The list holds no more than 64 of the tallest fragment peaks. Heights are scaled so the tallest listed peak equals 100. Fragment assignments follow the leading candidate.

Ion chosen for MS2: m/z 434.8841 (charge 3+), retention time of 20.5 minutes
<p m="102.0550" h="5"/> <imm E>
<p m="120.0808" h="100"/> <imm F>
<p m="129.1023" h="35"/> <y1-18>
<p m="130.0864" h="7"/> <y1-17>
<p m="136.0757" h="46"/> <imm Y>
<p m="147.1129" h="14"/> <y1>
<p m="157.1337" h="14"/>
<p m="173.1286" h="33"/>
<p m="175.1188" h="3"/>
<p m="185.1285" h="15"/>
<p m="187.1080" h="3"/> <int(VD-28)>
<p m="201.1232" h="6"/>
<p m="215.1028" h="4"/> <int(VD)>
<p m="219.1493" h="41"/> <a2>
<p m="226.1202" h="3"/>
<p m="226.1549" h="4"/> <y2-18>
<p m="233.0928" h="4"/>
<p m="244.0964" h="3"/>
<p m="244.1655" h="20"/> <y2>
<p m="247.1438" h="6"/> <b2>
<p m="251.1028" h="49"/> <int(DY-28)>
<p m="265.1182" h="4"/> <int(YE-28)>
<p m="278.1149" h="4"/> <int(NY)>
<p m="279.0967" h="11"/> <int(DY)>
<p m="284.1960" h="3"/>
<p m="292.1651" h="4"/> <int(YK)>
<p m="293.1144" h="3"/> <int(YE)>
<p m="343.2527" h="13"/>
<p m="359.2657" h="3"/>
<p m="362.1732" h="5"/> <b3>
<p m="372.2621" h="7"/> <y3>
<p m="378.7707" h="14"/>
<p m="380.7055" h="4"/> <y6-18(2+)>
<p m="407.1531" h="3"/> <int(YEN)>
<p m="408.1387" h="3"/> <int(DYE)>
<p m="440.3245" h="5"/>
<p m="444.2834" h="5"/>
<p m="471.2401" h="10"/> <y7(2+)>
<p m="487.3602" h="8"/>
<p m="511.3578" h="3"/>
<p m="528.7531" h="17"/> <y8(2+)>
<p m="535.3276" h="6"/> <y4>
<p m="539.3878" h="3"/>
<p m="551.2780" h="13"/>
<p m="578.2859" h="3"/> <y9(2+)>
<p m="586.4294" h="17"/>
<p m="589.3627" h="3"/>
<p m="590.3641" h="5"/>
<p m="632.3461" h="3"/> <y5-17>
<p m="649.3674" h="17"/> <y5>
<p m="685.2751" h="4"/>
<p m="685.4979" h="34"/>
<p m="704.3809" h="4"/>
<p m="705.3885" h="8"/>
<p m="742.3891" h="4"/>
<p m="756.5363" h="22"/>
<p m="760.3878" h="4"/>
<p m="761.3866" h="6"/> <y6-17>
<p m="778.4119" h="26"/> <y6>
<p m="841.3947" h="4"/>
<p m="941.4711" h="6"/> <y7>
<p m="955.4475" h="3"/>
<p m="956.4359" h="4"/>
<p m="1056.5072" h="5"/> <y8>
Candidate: FVDYENYKPK, probability 99%
Modified residues: none; Mass error: +1.0 ppm; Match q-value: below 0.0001; Protein: Deoxyribose-phosphate aldolase (Celly_2649, F0R9X1); Taxon: Cellulophaga lytica; Neutral mass: 1301.630 Da; Residues whose order the peaks leave open: none
Further peaks fit a co-eluting peptide: LAVVKLVK, charge 2, m/z 435.31; its peaks: b2 185.1285, b3 284.1960, y3 359.2657, y4 487.3602, b5 511.3578, y5 586.4294, y6 685.4979, y7 756.5363

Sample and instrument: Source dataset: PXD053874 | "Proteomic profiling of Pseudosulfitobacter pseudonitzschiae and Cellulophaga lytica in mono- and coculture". The study covers Cellulophaga lytica and Pseudosulfitobacter pseudonitzschiae. Conditions of this sample: material: cells from agar colonies; medium: RMAR agar (1.2% agar). For digestion, trypsin was used. Peptides were fragmented with HCD and the spectra were recorded on Orbitrap Exploris 480.